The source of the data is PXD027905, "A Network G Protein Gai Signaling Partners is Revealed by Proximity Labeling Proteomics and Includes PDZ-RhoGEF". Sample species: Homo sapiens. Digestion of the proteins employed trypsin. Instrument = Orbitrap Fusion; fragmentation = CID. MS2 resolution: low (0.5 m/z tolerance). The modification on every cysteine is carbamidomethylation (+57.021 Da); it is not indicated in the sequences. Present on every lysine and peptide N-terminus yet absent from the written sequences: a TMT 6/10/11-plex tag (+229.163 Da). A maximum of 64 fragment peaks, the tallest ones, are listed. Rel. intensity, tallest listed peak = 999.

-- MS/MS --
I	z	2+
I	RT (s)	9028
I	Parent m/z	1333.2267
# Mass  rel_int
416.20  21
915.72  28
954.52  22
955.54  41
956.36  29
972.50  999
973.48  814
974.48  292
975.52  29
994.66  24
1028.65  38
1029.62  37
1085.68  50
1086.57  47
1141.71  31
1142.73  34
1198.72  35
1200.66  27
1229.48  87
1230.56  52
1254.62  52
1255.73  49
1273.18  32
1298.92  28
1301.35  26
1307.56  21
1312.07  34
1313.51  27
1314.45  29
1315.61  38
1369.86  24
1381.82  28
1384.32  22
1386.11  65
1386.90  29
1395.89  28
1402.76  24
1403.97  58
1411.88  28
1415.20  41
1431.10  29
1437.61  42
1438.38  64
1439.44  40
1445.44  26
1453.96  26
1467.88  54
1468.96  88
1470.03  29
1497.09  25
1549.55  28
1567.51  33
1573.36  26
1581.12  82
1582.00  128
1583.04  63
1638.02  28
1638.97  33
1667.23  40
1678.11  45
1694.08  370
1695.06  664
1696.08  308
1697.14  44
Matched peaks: 972.50 y8, 1085.68 y9, 1198.72 y10, 1411.88 y12, 1638.02 y14, 416.20 b2, 915.72 b7, 1028.65 b8, 1141.71 b9, 1254.62 b10, 1467.88 b12, 1581.12 b13, 1694.08 b14, 954.52 y8-H2O, 955.54 y8-NH3, 956.36 y8-NH3 isotope, 1255.73 b10 isotope, 1638.97 y14 isotope
Candidate peptides:
#1 ADTNLGNILLNVLIPPNMPCTR, 90%
PTMs: only the fixed ones; Molecular formula: C113[13C]4H198N31[15N]O34S2; Calculated monoisotopic mass: 2664.4294 Da; Precursor mass error: +3.5 ppm; Bond coverage: 8 of 21; Protein: Nuclear pore complex protein Nup50 (NUP50, Q9UKX7); Measured neutral mass: 2664.439 Da